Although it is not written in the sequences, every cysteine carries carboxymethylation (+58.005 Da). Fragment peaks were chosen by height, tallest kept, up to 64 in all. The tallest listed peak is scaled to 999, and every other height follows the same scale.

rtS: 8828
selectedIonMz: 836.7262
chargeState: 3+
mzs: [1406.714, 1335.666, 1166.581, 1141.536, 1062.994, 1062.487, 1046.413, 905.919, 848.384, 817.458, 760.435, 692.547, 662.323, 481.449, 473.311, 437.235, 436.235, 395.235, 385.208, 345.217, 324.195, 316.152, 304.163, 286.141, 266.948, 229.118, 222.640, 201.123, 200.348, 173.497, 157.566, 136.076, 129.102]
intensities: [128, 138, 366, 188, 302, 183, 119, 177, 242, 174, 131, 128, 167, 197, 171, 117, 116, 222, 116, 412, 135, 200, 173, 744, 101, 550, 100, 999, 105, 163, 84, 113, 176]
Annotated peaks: 201.123 -> a2+ | 286.141 -> b3+ | 229.118 -> b2+ | 345.217 -> y3+ | 1062.994 -> y18++ 13C | 848.384 -> y14++ | 316.152 -> int(VTD) | 1062.487 -> y18++ | 129.102 -> y1-H2O+ | 817.458 -> y7+ | 473.311 -> y4+ | 760.435 -> y6+ | 385.208 -> b4+
Leading candidate: DLGVTDVLCEACDQLGWTKPTK, probability 0.90
Share of listed intensity explained: 59%
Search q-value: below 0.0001

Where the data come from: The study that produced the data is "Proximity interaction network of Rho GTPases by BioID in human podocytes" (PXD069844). This sample is of Homo sapiens origin. Experimental condition: material: immortalized podocytes, streptavidin pulldown. Protein cleavage by trypsin. The spectra were recorded on Orbitrap Fusion.